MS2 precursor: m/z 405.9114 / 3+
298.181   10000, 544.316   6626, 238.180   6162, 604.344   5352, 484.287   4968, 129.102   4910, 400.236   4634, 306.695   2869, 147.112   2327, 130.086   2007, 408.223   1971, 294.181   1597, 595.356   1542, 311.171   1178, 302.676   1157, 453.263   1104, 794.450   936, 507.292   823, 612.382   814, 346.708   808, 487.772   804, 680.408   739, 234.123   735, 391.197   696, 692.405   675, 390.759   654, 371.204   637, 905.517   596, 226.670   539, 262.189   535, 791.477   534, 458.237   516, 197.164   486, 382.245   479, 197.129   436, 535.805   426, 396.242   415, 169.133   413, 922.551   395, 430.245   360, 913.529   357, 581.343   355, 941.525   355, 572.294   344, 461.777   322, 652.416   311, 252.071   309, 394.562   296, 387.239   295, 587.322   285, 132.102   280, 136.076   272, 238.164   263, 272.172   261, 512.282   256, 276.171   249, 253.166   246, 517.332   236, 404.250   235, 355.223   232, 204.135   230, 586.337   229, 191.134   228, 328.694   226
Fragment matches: 147.112 y(1); 294.181 y(2); 408.223 y(3); 507.292 y(4); 604.344 y(5); 302.676 y(5) 2+; 487.772 y(8) 2+; 544.316 y(9) 2+; 612.382 b(5); 306.695 b(5) 2+; 355.223 b(6) 2+; 922.551 b(8); 461.777 b(8) 2+; 129.102 y(1)-H2O; 130.086 y(1)-NH3; 276.171 y(2)-H2O; 391.197 y(3)-NH3; 587.322 y(5)-NH3; 535.805 y(9)-NH3 2+; 191.134 b(3)-NH3 2+; 595.356 b(5)-NH3; 298.181 b(5)-NH3 2+; 692.405 b(6)-NH3; 346.708 b(6)-NH3 2+; 791.477 b(7)-NH3; 396.242 b(7)-NH3 2+; 905.517 b(8)-NH3; 453.263 b(8)-NH3 2+; 400.236 p-NH3 3+; 169.133 int PV-CO; 197.129 int PV; 311.171 int PVN; 371.204 int RVD; 458.237 int PVNF; 484.287 int LRVD
Rank 1: KLRVDPVNFK
Assignment confidence: firm
Elemental formula: C56H94N16O14 | Calculated mass: 1214.7135 Da | Precursor error: -1.0 ppm | Backbone bonds with an ion: 7 of 9 | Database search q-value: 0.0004 | Neutral mass: 1214.712 Da | Stretches of unproven order: R3-D5

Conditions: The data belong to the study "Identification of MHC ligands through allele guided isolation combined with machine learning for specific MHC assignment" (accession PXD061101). Species of origin: Homo sapiens. Sample details: strain: LP-1; material: cell line MHC class I immunopeptides; extract: sequential acetonitrile elution (mix). Sample preparation did not include digestion with a protease. Instrument: Q Exactive, HCD.